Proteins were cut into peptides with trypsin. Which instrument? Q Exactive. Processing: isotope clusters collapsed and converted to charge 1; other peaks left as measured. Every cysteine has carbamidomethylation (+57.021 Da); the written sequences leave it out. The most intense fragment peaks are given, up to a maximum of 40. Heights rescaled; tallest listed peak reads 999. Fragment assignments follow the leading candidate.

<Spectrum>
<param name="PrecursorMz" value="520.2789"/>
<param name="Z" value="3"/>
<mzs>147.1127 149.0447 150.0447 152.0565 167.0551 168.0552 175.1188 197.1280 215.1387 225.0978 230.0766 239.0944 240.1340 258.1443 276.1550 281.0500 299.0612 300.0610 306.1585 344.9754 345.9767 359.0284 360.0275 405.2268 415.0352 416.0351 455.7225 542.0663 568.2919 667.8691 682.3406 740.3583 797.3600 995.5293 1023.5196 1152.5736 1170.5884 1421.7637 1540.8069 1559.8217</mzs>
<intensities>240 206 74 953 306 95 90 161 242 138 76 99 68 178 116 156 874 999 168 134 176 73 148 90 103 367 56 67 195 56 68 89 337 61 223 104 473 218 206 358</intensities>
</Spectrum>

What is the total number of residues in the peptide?
Residues: 13.

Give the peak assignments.
* 147.1127 = y1 +K
* 276.1550 = y2 +E
* 667.8691 = y11^2
* 1421.7637 = y12 +S
* 225.0978 = b2 +HS
* 455.7225 = b8^2
* 1023.5196 = b9 +I
* 1170.5884 = b10 +F
* 258.1443 = y2-H2O
* 306.1585 = b3-H2O
* 1152.5736 = b10-H2O
* 995.5293 = a9

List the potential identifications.
1. HSVSVDREIFIEK, confident, 99%

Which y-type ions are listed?
y1, y2, y11 and y12.

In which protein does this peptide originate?
Probable glutamine--tRNA ligase (qars-1, O62431), residues 612 to 624.